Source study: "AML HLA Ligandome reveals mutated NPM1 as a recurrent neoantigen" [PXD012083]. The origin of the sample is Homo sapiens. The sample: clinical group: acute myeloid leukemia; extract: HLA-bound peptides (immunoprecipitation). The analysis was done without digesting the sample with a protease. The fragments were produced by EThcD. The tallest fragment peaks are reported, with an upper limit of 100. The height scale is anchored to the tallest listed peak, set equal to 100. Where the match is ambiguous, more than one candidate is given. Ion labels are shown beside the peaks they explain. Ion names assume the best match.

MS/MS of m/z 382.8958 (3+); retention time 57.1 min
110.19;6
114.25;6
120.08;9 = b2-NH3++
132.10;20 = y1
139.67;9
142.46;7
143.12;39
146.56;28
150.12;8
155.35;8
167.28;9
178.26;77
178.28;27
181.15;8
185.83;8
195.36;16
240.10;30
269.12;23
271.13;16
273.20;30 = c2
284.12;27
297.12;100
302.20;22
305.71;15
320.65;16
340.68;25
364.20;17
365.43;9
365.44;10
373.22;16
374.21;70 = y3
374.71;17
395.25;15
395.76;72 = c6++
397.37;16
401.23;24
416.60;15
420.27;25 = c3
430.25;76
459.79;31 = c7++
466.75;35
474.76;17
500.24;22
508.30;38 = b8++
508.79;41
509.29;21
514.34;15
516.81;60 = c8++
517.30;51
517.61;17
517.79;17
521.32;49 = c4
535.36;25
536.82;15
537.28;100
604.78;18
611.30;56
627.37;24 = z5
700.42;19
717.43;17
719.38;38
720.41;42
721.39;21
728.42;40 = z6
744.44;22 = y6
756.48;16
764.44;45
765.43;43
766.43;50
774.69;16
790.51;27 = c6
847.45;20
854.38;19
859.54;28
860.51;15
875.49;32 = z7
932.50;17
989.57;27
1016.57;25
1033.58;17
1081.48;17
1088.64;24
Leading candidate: VRFTRIQNL [98%]
Modifications: none
Elemental formula: C51H87N17O13
Precursor mass error: -1.2 ppm
Matched intensity: 24%
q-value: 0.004
Organism: Homo sapiens
Neutral mass: 1145.666 Da
Order taken from the database: V1-R2, R5-I6